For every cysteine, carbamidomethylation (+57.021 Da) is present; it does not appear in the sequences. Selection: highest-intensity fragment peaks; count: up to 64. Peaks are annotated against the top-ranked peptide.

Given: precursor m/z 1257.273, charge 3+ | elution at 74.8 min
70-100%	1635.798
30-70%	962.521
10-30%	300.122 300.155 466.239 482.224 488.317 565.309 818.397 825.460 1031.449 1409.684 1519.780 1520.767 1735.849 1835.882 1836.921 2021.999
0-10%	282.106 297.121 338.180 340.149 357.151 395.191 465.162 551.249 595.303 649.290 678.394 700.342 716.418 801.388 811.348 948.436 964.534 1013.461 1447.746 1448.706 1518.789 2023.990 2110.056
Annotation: 300.155: b3; 338.180: y2; 465.162: int. TM(+15.99)TD; 466.239: y3; 565.309: y4; 678.394: y5; 818.397: y13++; 825.460: y6; 948.436: b9; 962.521: y7; 1409.684: y11; 1635.798: y13; 1735.849: y30++; 1835.882: y15; 2021.999: y16
Rank 1: LGELTM(+15.99)TDATPDSLSLSWTVPEGQFDHFLVQYR, 0.90
Mods: oxidation on M6; Molecular formula: C169H253N41O55S; Theoretical neutral mass: 3768.7981 Da; Bonds covered: 12 of 32; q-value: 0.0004; Precursor neutral mass: 3768.797 Da

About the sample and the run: Species sampled: Homo sapiens. The sample: material: skin, hip. Protein digestion was performed with trypsin. Tandem mass spectra were obtained on LTQ Orbitrap Velos.